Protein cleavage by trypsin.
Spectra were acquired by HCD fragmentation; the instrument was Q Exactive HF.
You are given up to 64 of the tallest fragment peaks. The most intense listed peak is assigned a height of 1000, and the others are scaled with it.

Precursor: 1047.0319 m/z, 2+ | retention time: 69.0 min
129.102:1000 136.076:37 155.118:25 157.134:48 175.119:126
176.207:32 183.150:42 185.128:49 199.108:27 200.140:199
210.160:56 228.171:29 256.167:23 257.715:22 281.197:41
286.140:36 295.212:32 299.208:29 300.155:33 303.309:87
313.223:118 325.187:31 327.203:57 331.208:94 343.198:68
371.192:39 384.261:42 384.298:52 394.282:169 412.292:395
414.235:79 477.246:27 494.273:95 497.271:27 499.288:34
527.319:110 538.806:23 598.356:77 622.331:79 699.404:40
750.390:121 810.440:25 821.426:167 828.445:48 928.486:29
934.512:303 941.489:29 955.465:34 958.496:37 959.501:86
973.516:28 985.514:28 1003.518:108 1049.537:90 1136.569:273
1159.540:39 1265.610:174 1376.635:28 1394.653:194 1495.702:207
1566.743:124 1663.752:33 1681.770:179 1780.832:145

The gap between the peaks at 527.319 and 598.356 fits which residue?
Subtraction gives 71.037, which matches the residue mass of alanine (A) (71.037).

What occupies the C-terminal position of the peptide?
Arginine, symbol R.

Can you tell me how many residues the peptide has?
Number of residues: 19.

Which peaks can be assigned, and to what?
{"136.076": "immonium Y", "157.134": "a2", "175.119": "y1", "185.128": "b2", "200.140": "internal-AK", "228.171": "internal-KV", "286.140": "internal-VDA", "295.212": "b3-H2O", "299.208": "internal-AKV", "300.155": "internal-DLA", "313.223": "b3", "331.208": "y3", "343.198": "internal-KVD", "384.298": "a4", "394.282": "b4-H2O", "412.292": "b4", "414.235": "internal-AKVD", "477.246": "y4-NH3", "494.273": "y4", "527.319": "b5", "598.356": "b6", "622.331": "y5", "699.404": "b7", "750.390": "y6", "810.440": "b8-H2O", "821.426": "y7", "828.445": "b8", "934.512": "y8", "1049.537": "y9", "1136.569": "y10", "1159.540": "b11", "1265.610": "y11", "1376.635": "y12-H2O", "1394.653": "y12", "1495.702": "y13", "1566.743": "y14", "1663.752": "y15-H2O", "1681.770": "y15", "1780.832": "y16"}

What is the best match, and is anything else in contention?
LAKVDATEESDLAQQYGVR
Confidence in the match: 99%

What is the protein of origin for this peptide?
Protein disulfide-isomerase (P4hb, P09103), residues 81 to 99.

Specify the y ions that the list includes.
y1, y3, y4, y5, y6, y7, y8, y9, y10, y11, y12, y13, y14, y15 and y16.

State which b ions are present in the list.
b2, b3, b4, b5, b6, b7, b8 and b11.

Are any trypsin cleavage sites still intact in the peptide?
Cleavage did not occur after K3; the total is 1.